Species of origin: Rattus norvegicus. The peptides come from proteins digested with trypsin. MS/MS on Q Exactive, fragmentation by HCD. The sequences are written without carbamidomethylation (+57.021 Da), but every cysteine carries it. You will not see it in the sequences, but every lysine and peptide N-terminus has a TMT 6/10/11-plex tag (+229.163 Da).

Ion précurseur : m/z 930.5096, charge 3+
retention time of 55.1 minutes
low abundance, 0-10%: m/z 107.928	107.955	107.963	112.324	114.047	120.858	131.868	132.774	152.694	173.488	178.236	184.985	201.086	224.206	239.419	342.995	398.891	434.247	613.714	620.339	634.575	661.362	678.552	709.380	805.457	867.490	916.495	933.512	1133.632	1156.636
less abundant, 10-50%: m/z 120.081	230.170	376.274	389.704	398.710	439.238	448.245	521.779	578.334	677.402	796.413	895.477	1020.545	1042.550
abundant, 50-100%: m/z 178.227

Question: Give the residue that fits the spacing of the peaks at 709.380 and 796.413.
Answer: Difference 87.033, in line with serine (S) (residue mass 87.032).

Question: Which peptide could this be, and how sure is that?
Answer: HINDSVFLTTAEVISQQVSDK
Confidence: high

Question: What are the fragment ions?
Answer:
| m/z | ion |
|---|---|
| 376.274 | y1 |
| 578.334 | y3 |
| 895.477 | b6 |
| 230.170 | intact tag |
| 439.238 | b6-H2O 2+ |
| 521.779 | b7 2+ |
| 1042.550 | b7 |
| 448.245 | b6 2+ |
| 398.710 | b5 2+ |
| 389.704 | b5-H2O 2+ |
| 796.413 | b5 |
| 120.081 | immonium F |
| 677.402 | y4 |
| 1020.545 | y7 |
| 1133.632 | y8 |
| 709.380 | b4 |
| 620.339 | b9-NH3 2+ |
| 805.457 | y5 |
| 867.490 | a6 |
| 916.495 | y6-NH3 |
| 933.512 | y6 |
| 201.086 | internal AE |

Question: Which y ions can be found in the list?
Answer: y1, y3, y4, y5, y6, y7 and y8.

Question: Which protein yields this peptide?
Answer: NADP-dependent malic enzyme (Me1, P13697), residues 472 to 492.